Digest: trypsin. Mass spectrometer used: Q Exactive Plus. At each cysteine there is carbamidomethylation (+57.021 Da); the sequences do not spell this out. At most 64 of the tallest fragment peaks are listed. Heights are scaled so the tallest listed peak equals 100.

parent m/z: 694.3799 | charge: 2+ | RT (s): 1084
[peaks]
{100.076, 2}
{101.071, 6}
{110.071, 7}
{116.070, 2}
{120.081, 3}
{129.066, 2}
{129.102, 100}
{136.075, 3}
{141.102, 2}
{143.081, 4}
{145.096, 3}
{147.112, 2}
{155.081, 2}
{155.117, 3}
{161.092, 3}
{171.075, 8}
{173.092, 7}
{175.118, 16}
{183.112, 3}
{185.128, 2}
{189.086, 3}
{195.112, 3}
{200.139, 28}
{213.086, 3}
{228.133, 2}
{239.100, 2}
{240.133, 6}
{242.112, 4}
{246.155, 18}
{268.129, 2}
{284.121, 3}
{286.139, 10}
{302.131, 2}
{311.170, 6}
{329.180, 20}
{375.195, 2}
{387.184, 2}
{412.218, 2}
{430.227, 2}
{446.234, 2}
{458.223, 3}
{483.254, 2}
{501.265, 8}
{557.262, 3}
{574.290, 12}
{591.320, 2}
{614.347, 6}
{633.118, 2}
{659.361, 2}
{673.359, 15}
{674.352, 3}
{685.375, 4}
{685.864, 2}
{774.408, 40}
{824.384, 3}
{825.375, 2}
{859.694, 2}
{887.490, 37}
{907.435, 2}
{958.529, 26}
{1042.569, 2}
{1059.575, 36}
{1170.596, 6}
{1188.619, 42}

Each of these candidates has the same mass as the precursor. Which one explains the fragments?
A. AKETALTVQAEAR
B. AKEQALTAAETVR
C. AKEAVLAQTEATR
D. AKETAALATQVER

A, sequence AKETALTVQAEAR.

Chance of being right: 0.99
Peak assignments:
1188.619 → y11
774.408 → y7
887.490 → y8
1059.575 → y10
200.139 → b2
958.529 → y9
329.180 → b3
246.155 → y2
175.118 → y1
673.359 → y6
574.290 → y5
501.265 → b5
173.092 → internal TA
311.170 → b3-H2O
1170.596 → y11-H2O
101.071 → imm Q
614.347 → b6
685.375 → p-H2O^2
284.121 → internal ETA-H2O
183.112 → b2-NH3
145.096 → internal TA-CO
557.262 → y5-NH3
375.195 → y3
302.131 → internal ETA
446.234 → y4
412.218 → b4-H2O
483.254 → b5-H2O
685.864 → p-NH3^2
228.133 → internal VQ
155.081 → internal TA-H2O
430.227 → b4
185.128 → internal AL